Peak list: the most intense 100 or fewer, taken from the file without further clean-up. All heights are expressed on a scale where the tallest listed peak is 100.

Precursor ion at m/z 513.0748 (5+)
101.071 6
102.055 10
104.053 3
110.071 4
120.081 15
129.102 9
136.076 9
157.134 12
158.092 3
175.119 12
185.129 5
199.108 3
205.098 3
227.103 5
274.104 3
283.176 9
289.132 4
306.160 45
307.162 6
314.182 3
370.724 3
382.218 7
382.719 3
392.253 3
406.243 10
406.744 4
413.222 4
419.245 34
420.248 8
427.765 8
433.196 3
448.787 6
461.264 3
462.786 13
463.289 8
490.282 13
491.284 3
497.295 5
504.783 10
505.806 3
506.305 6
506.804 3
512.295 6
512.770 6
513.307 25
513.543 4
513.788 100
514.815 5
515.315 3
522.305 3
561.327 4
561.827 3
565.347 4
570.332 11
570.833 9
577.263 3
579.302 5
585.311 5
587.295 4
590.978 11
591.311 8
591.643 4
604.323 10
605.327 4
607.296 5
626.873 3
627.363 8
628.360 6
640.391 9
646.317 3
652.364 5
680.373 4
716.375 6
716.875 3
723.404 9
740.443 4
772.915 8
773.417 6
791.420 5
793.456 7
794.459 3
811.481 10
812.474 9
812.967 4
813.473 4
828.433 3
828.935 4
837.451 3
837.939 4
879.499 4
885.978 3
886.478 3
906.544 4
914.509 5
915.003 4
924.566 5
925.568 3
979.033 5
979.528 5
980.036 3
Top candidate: ALTRWYPELEQMHLIDYKVR
Probability: 0.99
Mods: none
Elemental formula: C118H181N31O31S
Error: +4.5 ppm
Bond coverage: 10 of 19
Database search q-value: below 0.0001
Measured neutral mass: 2560.338 Da
What each peak is:
- 101.071: imm(Q)
- 102.055: imm(E)
- 104.053: imm(M)
- 110.071: imm(H)
- 136.076: imm(Y)
- 157.134: a(2)
- 158.092: y(1)-NH3
- 175.119: y(1)
- 185.129: b(2)
- 283.176: y(4)++
- 522.305: y(8)++
- 565.347: y(4)
- 590.978: y(14)+++
- 591.311: y(14)+++ isotope
- 591.643: y(14)+++ 2nd isotope
- 607.296: int. TRWY
- 680.373: y(5)
- 716.375: y(11)++
- 716.875: y(11)++ isotope
- 772.915: y(12)++
- 773.417: y(12)++ isotope
- 791.420: b(6)
- 793.456: y(6)
- 794.459: y(6) isotope
- 828.433: y(13)-H2O++
- 828.935: y(13)-NH3++
- 906.544: y(7)
Looks chimeric with: KRNLDLALSQIQKDFGENAIMR, 5+, precursor 512.88. Ions: y(2) 306.160, y(3) 419.245, y(4) 490.282, y(5) 604.323, b(6) 740.443, b(7) 811.481, b(8) 924.566

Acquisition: Source species: Akkermansia muciniphila ATCC BAA-835. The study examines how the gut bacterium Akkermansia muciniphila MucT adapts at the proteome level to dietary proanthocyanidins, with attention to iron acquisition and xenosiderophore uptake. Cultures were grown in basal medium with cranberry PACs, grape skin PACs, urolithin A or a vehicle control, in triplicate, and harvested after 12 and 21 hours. Sample conditions: strain: MucT (ATCC BAA-835); material: cells; medium: basal medium; treatment: vehicle control; time: 12 h. For digestion, trypsin was used. Recorded with HCD fragmentation (instrument: Orbitrap Exploris 480).